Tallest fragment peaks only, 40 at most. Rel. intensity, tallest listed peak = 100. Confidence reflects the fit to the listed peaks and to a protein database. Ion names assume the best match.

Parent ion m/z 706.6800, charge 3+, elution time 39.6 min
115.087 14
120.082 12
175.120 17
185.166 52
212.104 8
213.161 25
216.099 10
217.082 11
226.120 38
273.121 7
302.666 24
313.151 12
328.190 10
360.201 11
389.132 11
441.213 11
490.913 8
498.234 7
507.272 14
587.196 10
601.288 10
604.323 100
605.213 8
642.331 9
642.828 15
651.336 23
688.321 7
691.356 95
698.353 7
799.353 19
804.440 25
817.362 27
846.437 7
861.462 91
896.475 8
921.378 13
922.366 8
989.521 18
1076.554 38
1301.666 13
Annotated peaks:
| m/z | ion |
|---|---|
| 175.120 | y1+ +R |
| 360.201 | y3+ +GQ |
| 507.272 | y4+ +F |
| 604.323 | y5+ +P |
| 302.666 | y5++ |
| 691.356 | y6+ +S |
| 804.440 | y7+ +L |
| 861.462 | y8+ +G |
| 989.521 | y9+ +Q |
| 1076.554 | y10+ +S |
| 1301.666 | y12+ +PQ |
| 651.336 | y12++ |
| 213.161 | b2+ +LV |
| 328.190 | b3+ +D |
| 601.288 | b6+ +TGD |
| 688.321 | b7+ +S |
| 817.362 | b8+ +E |
| 642.331 | y12-H2O++ |
| 642.828 | y12-NH3++ |
| 799.353 | b8-H2O+ |
| 185.166 | a2+ |
| 216.099 | int(QS) |
| 217.082 | int(DT) |
| 226.120 | int(PQ) |
| 273.121 | int(SQG) |
| 313.151 | int(PQS) |
| 389.132 | int(DTGD) |
| 441.213 | int(PQSQ) |
| 498.234 | int(PQSQG) |
| 120.082 | imm. F |
Interpretation: LVDTGDSEPQSQGLSPFGQR (0.99)
Modified residues: none
Protein match: Dipeptidase 1 (DPEP1, P16444)
Location: 179-198
Species: Homo sapiens

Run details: The sample derives from Homo sapiens. The peptide ions were fragmented by HCD.